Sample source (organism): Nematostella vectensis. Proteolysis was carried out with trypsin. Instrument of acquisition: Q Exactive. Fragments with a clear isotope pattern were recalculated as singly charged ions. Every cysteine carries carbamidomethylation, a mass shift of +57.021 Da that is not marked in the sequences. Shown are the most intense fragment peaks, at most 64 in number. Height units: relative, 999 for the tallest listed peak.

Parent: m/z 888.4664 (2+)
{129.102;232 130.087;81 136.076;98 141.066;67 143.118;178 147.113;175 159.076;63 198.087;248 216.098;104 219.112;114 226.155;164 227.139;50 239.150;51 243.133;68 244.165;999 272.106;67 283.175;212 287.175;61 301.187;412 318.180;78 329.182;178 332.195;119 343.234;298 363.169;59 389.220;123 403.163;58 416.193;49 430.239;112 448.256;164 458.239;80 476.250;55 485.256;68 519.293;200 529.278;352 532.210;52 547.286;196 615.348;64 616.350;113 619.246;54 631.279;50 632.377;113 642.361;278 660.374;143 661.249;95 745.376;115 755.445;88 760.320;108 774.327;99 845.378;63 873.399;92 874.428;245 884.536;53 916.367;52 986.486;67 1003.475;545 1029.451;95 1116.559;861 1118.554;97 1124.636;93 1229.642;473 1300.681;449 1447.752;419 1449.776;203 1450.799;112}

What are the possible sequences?
  GTGIFAILEEECIVPK, probability 0.99

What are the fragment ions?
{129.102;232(y1-H2O) 130.087;81(y1-NH3) 136.076;98(unassigned) 141.066;67(b2-H2O) 143.118;178(unassigned) 147.113;175(y1) 159.076;63(b2) 198.087;248(b3-H2O) 216.098;104(b3) 219.112;114(int. FA) 226.155;164(y2-H2O) 227.139;50(y2-NH3) 239.150;51(unassigned) 243.133;68(int. LE) 244.165;999(y2) 272.106;67(unassigned) 283.175;212(unassigned) 287.175;61(unassigned) 301.187;412(a4) 318.180;78(int. GIF) 329.182;178(b4) 332.195;119(int. IFA) 343.234;298(y3) 363.169;59(unassigned) 389.220;123(int. GIFA) 403.163;58(int. ECI) 416.193;49(unassigned) 430.239;112(unassigned) 448.256;164(a5) 458.239;80(b5-H2O) 476.250;55(b5) 485.256;68(unassigned) 519.293;200(a6) 529.278;352(b6-H2O) 532.210;52(int. EECI) 547.286;196(b6) 615.348;64(unassigned) 616.350;113(y5) 619.246;54(unassigned) 631.279;50(unassigned) 632.377;113(a7) 642.361;278(b7-H2O) 660.374;143(b7) 661.249;95(unassigned) 745.376;115(unassigned) 755.445;88(b8-H2O) 760.320;108(unassigned) 774.327;99(unassigned) 845.378;63(unassigned) 873.399;92(unassigned) 874.428;245(y7) 884.536;53(unassigned) 916.367;52(unassigned) 986.486;67(unassigned) 1003.475;545(y8) 1029.451;95(unassigned) 1116.559;861(y9) 1118.554;97(unassigned) 1124.636;93(unassigned) 1229.642;473(y10) 1300.681;449(y11) 1447.752;419(y12) 1449.776;203(unassigned) 1450.799;112(unassigned)}